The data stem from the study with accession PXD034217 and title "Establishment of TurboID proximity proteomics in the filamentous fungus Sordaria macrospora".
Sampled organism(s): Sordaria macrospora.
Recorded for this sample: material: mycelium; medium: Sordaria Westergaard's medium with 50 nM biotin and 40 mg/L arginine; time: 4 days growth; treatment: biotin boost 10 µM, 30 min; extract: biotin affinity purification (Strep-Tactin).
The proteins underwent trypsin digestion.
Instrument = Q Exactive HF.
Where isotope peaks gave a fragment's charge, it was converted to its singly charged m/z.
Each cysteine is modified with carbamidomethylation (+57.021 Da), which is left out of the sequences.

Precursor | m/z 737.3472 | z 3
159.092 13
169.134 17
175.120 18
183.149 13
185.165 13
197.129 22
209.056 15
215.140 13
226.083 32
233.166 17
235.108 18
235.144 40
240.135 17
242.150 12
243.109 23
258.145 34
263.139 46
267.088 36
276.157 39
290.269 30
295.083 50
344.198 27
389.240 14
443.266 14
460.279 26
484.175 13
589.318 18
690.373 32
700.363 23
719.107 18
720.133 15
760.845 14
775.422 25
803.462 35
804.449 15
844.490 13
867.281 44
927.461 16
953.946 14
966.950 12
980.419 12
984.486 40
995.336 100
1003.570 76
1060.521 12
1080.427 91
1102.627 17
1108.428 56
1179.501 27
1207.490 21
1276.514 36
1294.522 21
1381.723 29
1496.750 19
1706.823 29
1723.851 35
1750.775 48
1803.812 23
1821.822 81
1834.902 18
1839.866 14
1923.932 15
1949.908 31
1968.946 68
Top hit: NQDENIDQLVSILTEALEK with a calcium ion in place of two protons (+37.947 Da) (unlocalised), 0.90
Protein: Uncharacterized protein (SMACR_05559, A0A8S8ZTV1); Neutral mass: 2209.020 Da
Fragment annotation: [(197.129, "int(LT-H2O)"), (215.140, "int(LT)"), (226.083, "b2-NH3"), (242.150, "int(QL)"), (243.109, "b2"), (258.145, "y2-H2O"), (276.157, "y2"), (389.240, "y3"), (460.279, "y4"), (589.318, "y5"), (690.373, "y6"), (803.462, "y7"), (867.281, "b7"), (984.486, "y17++"), (995.336, "b8"), (1003.570, "y9"), (1080.427, "a9"), (1102.627, "y10"), (1108.428, "b9"), (1179.501, "a10"), (1207.490, "b10"), (1276.514, "b11-H2O"), (1294.522, "b11"), (1496.750, "y13"), (1750.775, "b15"), (1803.812, "b16-H2O"), (1821.822, "b16"), (1834.902, "y16-H2O")]